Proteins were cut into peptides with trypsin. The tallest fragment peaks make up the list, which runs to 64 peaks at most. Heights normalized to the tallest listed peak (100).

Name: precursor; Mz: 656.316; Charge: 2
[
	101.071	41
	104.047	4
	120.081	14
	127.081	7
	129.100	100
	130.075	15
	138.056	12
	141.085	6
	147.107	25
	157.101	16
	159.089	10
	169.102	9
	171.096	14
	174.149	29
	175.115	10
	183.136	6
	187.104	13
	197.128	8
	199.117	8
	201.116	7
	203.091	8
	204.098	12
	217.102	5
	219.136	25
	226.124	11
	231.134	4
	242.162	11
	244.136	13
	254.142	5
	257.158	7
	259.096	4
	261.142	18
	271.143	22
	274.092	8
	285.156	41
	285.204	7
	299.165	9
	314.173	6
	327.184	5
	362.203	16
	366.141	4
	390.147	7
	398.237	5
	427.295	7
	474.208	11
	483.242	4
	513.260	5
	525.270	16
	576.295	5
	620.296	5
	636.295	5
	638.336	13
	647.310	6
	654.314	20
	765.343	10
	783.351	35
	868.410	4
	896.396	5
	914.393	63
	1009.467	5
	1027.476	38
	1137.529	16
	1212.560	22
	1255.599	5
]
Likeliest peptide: VGQLMEEYTNK (almost certain)
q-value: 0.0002 | Measured neutral mass: 1310.617 Da
Labelled peaks: 101.071 immonium Q, 129.100 a2, 257.158 a3, 285.156 b3, 362.203 y3, 398.237 b4, 525.270 y4, 636.295 y5-H2O, 647.310 precursor-H2O++, 654.314 y5, 765.343 y6-H2O, 783.351 y6, 914.393 y7, 1009.467 y8-H2O, 1027.476 y8, 1137.529 y9-H2O, 1212.560 y10